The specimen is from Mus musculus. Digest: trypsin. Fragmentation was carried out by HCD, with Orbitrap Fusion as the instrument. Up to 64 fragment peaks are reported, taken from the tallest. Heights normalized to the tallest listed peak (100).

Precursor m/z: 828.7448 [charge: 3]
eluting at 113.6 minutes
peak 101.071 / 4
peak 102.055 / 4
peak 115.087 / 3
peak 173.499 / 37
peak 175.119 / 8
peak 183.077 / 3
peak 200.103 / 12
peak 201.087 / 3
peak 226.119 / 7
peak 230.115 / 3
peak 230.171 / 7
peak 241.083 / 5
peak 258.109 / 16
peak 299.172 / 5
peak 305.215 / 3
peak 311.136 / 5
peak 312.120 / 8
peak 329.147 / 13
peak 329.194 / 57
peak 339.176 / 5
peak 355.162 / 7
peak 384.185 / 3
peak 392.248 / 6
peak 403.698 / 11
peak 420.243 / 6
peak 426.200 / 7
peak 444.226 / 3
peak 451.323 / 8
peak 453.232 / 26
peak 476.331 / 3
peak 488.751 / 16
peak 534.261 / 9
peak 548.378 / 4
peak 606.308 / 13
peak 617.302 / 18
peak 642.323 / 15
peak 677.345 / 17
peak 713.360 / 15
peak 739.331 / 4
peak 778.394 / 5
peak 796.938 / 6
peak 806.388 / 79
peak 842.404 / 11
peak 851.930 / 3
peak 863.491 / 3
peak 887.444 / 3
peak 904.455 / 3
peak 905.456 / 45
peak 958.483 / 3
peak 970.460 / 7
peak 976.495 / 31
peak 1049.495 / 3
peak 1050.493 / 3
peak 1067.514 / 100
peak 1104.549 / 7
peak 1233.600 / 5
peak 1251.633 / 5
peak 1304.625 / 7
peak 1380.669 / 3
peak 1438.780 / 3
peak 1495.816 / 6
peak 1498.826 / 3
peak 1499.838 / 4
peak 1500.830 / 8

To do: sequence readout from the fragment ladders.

Precursor m/z 828.7448 at 3+ works out to 2483.213 Da neutral mass.

y series from the C-terminal end, starting value H2O + H+ (19.018):
y1 175.119: +156.101 = R
y3 329.194: +154.075 = a gap that fits G + P (order open)
y4 444.226: +115.032 = D
y6 642.323: +198.097 = a gap that fits P + T (order open)
y7 713.360: +71.037 = A
y8 842.404: +129.044 = E
y9 970.460: +128.056 = Q
y10 1067.514: +97.054 = P
y12 1251.633: +184.119 = a gap that fits A + L/I (order open)
y13 1380.669: +129.036 = E
MH+ exceeds the last y ion by 1103.55, corresponding to an unread stretch

b series, reading in from the N-terminus, initial value a proton (1.007):
b1 420.243: +419.236 = D with the terminal +304.21
b ion 606.308: +186.065 = a gap that fits W, or A + D, or E + G (order open)
b ion 677.345: +71.037 = A
b ion 806.388: +129.043 = E
b ion 905.456: +99.068 = V
b ion 976.495: +71.039 = A
b ion 1104.549: +128.054 = Q
b ion 1233.600: +129.051 = E
b ion 1304.625: +71.025 = A

Given the precursor mass, the b ion at 1304.625 and the y ion at 1067.514 break bonds that are 113.09 apart: L/I

That gives [TMTpro]-D(186.065 Da)AEVAQEALPQEA(198.097 Da)D(154.075 Da)R; these steps do not settle the rest. L = Leu or Ile.

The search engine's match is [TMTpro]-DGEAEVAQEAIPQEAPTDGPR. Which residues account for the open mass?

186.065 = GE (calculated 186.064)
198.097 = PT (calculated 198.100)
154.075 = GP (calculated 154.074)
Calculated mass 2483.210 Da; observed 2483.213 Da.

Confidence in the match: 0.99
Fragment assignments: 1067.514 [y10]; 806.388 [b5]; 329.194 [y3]; 905.456 [b6]; 976.495 [b7]; 677.345 [b4]; 258.109 [int. QE]; 713.360 [y7]; 642.323 [y6]; 606.308 [b3]; 329.147 [int. AQE]; 200.103 [int. AQ]; 842.404 [y8]; 534.261 [y10²⁺]; 175.119 [y1]; 1104.549 [b8]; 226.119 [int. PQ]; 355.162 [int. PQE]; 426.200 [int. PQEA]; 1304.625 [b10]; 970.460 [y9]; 392.248 [a1]; 420.243 [b1]; 778.394 [a5]; 1251.633 [y12]; 311.136 [int. AQE-H2O]; 299.172 [int. VAQ]; 1233.600 [b9]; 101.071 [imm(Q)]; 102.055 [imm(E)]; 958.483 [b7-H2O]; 444.226 [y4]; 1050.493 [y10-NH3]; 230.115 [int. QE-CO]; 1049.495 [y10-H2O]; 305.215 [tag ion]; 183.077 [int. EA-H2O]; 201.087 [int. EA]; 904.455 [y17²⁺]; 887.444 [b6-H2O]; 1380.669 [y13]